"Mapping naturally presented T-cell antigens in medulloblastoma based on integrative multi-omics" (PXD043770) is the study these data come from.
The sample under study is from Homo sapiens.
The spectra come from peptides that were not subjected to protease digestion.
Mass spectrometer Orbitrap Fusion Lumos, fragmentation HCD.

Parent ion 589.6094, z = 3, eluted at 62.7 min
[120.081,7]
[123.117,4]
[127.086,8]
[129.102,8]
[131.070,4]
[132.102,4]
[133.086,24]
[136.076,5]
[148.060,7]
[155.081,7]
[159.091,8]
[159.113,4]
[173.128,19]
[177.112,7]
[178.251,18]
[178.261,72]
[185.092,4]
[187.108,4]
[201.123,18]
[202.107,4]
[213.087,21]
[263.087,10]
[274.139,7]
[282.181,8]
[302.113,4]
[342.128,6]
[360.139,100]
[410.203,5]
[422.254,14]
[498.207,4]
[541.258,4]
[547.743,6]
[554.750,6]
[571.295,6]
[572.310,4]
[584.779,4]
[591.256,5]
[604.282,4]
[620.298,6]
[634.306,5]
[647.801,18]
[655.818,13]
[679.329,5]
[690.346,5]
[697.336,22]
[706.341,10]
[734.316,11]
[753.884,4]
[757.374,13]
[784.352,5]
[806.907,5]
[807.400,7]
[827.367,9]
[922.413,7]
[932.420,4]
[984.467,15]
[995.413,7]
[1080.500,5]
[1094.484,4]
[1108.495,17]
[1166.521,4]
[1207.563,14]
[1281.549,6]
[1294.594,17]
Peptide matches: {"LSVWDYAHQHGIPDE": "almost certain"}
Mods: none
Formula: C80H111N21O25
Calculated mass: 1765.8060 Da
Precursor error: +0.2 ppm
From protein: Cathepsin Z (CTSZ, Q9UBR2)
Location: 138-152
Precursor neutral mass: 1765.806 Da
Explained peaks:
* 136.076 = imm Y
* 148.060 = y1
* 159.091 = imm W
* 173.128 = a2
* 201.123 = b2
* 263.087 = y2
* 282.181 = b3-H2O
* 342.128 = y3-H2O
* 360.139 = y3
* 647.801 = b11++
* 734.316 = y12++
* 827.367 = y14++
* 932.420 = y8
* 1166.521 = y10
* 1281.549 = y11
* 1294.594 = b11